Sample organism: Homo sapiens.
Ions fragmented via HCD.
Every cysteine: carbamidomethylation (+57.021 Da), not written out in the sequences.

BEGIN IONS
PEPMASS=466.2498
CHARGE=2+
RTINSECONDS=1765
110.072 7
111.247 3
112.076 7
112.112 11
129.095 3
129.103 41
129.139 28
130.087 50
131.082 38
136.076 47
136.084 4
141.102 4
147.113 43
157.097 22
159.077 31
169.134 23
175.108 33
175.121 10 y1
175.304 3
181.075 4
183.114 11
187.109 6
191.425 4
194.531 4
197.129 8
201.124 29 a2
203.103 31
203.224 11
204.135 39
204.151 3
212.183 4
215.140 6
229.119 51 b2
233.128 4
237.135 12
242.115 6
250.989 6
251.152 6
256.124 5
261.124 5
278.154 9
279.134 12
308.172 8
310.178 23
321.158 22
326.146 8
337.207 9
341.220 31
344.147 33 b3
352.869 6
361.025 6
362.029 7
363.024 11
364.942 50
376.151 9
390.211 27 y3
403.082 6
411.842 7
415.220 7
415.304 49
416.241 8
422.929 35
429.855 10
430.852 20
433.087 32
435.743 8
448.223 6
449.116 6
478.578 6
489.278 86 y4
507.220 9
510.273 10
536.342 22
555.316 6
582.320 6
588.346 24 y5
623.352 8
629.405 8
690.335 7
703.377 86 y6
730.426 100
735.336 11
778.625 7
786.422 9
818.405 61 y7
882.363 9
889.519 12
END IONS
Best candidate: IDDVVNTR - medium; or LDN(deam)VERGK - very low